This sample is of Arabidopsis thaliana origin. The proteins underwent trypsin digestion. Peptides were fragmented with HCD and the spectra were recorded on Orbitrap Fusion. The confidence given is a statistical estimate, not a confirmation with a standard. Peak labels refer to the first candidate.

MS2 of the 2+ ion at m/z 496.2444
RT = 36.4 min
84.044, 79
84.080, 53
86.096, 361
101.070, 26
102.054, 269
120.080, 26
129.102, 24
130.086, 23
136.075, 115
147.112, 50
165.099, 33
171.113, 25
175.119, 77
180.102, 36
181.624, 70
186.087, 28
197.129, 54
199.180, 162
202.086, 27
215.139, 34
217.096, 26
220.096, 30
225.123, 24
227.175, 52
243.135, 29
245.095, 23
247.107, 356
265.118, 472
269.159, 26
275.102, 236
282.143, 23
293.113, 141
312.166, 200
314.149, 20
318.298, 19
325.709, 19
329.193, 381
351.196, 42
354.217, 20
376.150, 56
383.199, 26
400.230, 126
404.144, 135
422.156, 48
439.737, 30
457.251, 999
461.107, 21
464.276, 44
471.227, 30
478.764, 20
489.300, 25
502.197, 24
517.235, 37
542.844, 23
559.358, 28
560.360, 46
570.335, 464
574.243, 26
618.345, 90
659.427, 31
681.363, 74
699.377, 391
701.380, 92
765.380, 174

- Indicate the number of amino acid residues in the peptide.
  It contains 9 residues.

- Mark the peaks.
  84.04 immonium E-H2O, 86.10 immonium L/I, 102.05 a1, 136.08 immonium Y, 171.11 int(LG), 175.12 y1, 215.14 int(EL-CO), 225.12 int(EL-H2O), 243.14 int(EL), 265.12 a2, 275.10 b2-H2O, 293.11 b2, 312.17 y3-NH3, 329.19 y3, 383.20 y4-NH3, 400.23 y4, 404.14 b3-H2O, 422.16 b3, 457.25 y5, 570.34 y6, 681.36 y7-H2O, 699.38 y7

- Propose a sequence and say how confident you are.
    EYELGAPGR (prob. 99%)

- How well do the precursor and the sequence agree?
  The m/z calculates to 496.2458, so the error is -2.8 ppm.